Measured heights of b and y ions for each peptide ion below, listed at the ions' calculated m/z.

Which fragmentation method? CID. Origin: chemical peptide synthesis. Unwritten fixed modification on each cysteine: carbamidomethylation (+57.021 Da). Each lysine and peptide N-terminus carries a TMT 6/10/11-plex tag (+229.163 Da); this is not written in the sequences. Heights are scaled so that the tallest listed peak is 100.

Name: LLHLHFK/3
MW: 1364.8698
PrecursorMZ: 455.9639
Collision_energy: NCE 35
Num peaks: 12
297.202 16 b3++
330.705 100 y3++
343.254 21 b1
353.744 5 b4++
376.276 33 y1
387.247 16 y4++
422.274 35 b5++
495.808 10 b6++
523.344 98 y2
593.397 41 b3
660.403 23 y3
706.481 51 b4

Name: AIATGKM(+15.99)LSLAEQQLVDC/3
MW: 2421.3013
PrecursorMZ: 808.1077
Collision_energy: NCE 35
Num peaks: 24
294.075 8 y2
393.144 3 y3
500.831 1 b6++
506.228 2 y4
574.349 1 b7++
630.891 5 b8++
634.286 5 y5
674.407 5 b9++
730.949 10 b10++
762.345 4 y6
766.468 16 b11++
830.989 14 b12++
891.388 3 y7
895.018 18 b13++
959.048 22 b14++
962.425 4 y8
969.497 1 y15++
1005.016 2 y16++
1015.590 31 b15++
1061.558 1 y17++
1065.124 100 b16++
1075.509 1 y9
1122.637 17 b17++
1162.541 1 y10

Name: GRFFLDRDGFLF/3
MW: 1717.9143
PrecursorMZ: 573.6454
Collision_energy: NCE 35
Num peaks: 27
166.086 6 y1
222.150 15 b2++
279.170 9 y2
287.192 3 b1
295.684 6 b3++
369.218 9 b4++
377.698 12 y6++
425.760 6 b5++
426.239 21 y3
435.211 58 y7++
443.293 12 b2
483.260 100 y4
491.753 67 y8++
561.325 15 b7++
565.287 15 y9++
590.361 6 b3
618.838 30 b8++
638.822 97 y10++
647.349 9 b9++
720.883 18 b10++
737.430 6 b4
754.388 64 y6
777.425 6 b11++
869.415 12 y7
965.541 6 b6
982.499 6 y8
1276.636 3 y10

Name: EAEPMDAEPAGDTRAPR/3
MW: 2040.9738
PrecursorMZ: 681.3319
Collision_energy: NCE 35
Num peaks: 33
272.172 5 y2
300.682 81 y5++
343.209 8 y3
358.196 1 y6++
359.213 8 b1
386.707 2 y7++
422.225 2 y8++
430.250 8 b2
470.752 81 y9++
499.310 1 y4
535.273 3 y10++
559.292 62 b3
570.791 100 y11++
600.358 14 y5
628.305 5 y12++
656.345 4 b4
693.825 1 y13++
715.385 1 y6
742.352 48 y14++
772.406 3 y7
787.386 8 b5
806.873 2 y15++
842.391 16 y16++
843.443 6 y8
850.393 10 b14++
885.912 5 b15++
902.413 82 b6
934.438 9 b16++
940.496 10 y9
973.450 10 b7
1102.492 39 b8
1140.576 2 y11
1442.631 15 b12